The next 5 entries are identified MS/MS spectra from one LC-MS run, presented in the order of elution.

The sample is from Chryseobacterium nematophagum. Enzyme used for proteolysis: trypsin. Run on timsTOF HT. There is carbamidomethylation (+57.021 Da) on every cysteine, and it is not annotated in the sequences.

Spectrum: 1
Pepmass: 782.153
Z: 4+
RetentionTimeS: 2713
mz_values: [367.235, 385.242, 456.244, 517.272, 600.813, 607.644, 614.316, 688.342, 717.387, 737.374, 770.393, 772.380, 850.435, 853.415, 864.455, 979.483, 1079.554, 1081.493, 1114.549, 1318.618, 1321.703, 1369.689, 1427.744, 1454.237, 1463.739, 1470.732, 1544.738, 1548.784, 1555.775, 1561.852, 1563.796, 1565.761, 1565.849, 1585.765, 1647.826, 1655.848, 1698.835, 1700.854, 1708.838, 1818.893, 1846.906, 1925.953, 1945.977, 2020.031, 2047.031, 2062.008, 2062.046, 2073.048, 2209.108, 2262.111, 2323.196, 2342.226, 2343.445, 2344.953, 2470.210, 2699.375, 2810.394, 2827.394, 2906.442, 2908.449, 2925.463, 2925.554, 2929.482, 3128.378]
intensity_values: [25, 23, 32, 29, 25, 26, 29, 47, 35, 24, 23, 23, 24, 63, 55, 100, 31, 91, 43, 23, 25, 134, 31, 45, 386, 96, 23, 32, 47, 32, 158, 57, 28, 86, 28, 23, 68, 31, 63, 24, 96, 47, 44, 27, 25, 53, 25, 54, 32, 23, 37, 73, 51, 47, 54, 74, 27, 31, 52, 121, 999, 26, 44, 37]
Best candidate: SLPETKPYHFNIIDTPGHVDFTVEVNR (confidence 99%)
Mods: none; Molecular formula: C142H213N37O43; Explained intensity: 51%; From protein: Elongation factor G (fusA, A0A3M7LG00); Taxon: Chryseobacterium nematophagum; Neutral mass: 3124.583 Da
Explained peaks: 456.244 internal-PETK; 517.272 y4; 600.813 b10(2+); 717.387 y6; 737.374 y19(3+); 772.380 internal-PYHFNI; 864.455 y7; 979.483 y8; 1369.689 y12; 1427.744 b12; 1454.237 y25-18(2+); 1470.732 y13; 1585.765 y14; 1655.848 b14; 1698.835 y15; 1925.953 y17; 2073.048 y18; 2262.111 b20; 2470.210 y21; 2699.375 y23; 2810.394 y24-18; 2908.449 y25-17; 2925.463 y25

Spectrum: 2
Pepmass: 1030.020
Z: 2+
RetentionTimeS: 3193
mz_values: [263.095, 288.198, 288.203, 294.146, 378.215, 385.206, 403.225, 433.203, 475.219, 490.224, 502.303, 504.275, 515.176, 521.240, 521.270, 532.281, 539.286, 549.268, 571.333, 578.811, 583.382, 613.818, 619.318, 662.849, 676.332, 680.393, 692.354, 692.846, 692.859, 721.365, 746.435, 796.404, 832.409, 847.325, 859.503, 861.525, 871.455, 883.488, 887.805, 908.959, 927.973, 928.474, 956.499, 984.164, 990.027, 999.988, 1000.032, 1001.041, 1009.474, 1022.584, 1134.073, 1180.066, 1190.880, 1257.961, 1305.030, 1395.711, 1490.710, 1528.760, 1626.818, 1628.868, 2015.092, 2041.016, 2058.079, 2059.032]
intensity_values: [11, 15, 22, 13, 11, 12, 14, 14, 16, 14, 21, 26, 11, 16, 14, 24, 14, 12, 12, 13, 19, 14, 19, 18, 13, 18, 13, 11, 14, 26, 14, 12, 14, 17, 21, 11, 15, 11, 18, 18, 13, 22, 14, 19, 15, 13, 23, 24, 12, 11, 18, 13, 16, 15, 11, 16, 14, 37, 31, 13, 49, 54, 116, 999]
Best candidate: GFDIVSGGTDNHLMLVDLR (confidence 90%)
Mods: none; Molecular formula: C89H143N25O29S; Explained intensity: 57%; From protein: Serine hydroxymethyltransferase (glyA, A0A3M7TFI4); Taxon: Chryseobacterium nematophagum; Neutral mass: 2058.025 Da
Explained peaks: 288.203 y2; 403.225 y3; 433.203 b4; 502.303 y4; 532.281 b5; 619.318 b6; 676.332 b7; 692.354 y12(2+); 692.859 y12(2+) isotope; 746.435 y6; 859.503 y7; 927.973 y17(2+); 928.474 y17(2+) isotope; 1626.818 y15; 2059.032 p

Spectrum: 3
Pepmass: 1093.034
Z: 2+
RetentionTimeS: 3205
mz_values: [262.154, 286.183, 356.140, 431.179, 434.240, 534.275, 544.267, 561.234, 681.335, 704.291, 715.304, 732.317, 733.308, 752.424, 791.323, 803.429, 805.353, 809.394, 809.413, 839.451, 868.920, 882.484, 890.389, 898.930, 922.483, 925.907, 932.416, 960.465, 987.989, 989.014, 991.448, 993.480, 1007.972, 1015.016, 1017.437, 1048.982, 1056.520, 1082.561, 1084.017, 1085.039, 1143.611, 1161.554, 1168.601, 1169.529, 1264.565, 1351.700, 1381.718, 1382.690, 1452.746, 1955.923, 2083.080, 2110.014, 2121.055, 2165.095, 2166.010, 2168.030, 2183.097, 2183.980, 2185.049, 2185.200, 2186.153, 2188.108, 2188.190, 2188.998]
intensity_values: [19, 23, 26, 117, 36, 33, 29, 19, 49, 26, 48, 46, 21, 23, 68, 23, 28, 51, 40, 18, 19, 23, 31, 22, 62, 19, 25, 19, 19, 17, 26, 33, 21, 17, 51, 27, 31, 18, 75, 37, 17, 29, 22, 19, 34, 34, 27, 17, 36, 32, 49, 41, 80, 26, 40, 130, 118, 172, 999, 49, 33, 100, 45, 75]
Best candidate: VAM(ox)QDATAQM(ox)ALLQFMQAGK (confidence 90%)
Mods: oxidation on M3 and oxidation on M10; Molecular formula: C92H153N25O30S3; Explained intensity: 41%; Neutral mass: 2184.053 Da
Explained peaks: 534.275 y5; 561.234 b5; 681.335 y6; 715.304 b7-18; 733.308 b7; 809.394 y7; 922.483 y8; 932.416 b9; 1007.972 y18(2+); 1084.017 p-18(2+); 1381.718 y12; 1452.746 y13; 2185.049 p

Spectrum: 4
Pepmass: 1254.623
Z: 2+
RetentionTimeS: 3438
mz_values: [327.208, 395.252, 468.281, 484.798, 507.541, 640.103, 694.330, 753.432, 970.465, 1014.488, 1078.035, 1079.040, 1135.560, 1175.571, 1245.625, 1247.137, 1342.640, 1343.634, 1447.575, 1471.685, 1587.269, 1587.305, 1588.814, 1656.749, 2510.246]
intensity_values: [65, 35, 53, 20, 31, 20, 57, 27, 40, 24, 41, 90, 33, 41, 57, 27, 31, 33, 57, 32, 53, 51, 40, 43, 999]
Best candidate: GTPVLGLDVWEHAYYLNYQNR (confidence 90%)
Mods: none; Molecular formula: C116H166N30O33; Explained intensity: 15%; Neutral mass: 2507.231 Da
Explained peaks: 468.281 b5; 694.330 y5; 970.465 y7; 1175.571 y19(2+); 1245.625 p-18(2+); 1656.749 y12

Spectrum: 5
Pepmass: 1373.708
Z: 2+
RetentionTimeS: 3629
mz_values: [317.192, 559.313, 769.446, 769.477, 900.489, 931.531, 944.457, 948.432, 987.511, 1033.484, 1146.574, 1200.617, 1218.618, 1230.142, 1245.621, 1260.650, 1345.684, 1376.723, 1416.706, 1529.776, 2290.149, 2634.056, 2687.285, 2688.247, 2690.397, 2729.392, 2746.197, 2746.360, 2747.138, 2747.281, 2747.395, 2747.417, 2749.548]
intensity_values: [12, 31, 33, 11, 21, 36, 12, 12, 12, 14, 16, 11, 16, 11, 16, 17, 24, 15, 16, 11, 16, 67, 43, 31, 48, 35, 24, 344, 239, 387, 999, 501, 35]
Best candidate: GVAFGADSGTVALALATGEASMPIPESVK (confidence 90%)
Mods: none; Molecular formula: C120H196N30O41S; Explained intensity: 6%; Neutral mass: 2745.401 Da
Explained peaks: 559.313 y5; 769.446 y7; 900.489 y8; 944.457 b11-18; 987.511 y9; 1033.484 b12; 1146.574 b13; 1345.684 y13; 1416.706 y14; 1529.776 y15